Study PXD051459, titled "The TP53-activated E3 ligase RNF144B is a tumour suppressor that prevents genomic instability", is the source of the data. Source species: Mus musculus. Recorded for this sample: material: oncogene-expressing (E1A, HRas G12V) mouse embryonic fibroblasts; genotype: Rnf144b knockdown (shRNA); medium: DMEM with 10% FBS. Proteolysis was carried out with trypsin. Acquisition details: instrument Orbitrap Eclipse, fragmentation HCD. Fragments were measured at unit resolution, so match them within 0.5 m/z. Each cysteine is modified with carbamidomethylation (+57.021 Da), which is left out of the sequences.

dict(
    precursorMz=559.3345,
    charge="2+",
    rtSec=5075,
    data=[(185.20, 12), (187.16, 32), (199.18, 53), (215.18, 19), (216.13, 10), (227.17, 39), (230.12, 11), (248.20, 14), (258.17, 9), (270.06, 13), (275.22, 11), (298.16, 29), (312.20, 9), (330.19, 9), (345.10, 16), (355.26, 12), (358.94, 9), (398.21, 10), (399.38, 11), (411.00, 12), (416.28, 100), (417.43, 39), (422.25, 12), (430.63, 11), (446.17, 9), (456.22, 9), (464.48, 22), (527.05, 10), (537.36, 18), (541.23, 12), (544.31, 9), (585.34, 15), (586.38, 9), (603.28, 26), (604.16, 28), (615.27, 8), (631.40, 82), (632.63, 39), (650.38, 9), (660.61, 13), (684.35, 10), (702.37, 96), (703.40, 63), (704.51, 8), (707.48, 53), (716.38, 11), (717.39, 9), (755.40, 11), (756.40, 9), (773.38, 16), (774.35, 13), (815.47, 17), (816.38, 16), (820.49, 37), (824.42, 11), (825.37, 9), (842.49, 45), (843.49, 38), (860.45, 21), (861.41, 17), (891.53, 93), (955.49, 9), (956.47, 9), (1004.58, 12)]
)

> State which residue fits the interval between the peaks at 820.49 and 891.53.
The residue matching the gap of 71.04 is alanine (A), residue mass 71.04.

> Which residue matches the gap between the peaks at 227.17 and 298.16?
The spacing of 70.99 matches alanine (A), whose residue mass is 71.04.

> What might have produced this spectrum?
LLALGIFDQK
Probability correct: 0.99

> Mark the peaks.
{"y(8)+": 891.53, "y(6)+": 707.48, "a(2)+": 199.18, "b(2)+": 227.17, "y(7)+": 820.49, "b(3)+": 298.16, "y(4)+": 537.36, "y(9)+": 1004.58, "y(7)++": 411.00, "y(2)+": 275.22, "y(5)+": 650.38, "y(2)-NH3+": 258.17}

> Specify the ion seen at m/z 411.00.
Identity of m/z 411.00: y(7)++ - the last 7 residues (LGIFDQK), charge 2+.

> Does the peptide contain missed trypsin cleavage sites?
No site was missed.

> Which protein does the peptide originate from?
Lysophosphatidic acid phosphatase type 6 (Acp6, Q8BP40), residues 334 to 343.

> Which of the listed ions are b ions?
b2 and b3.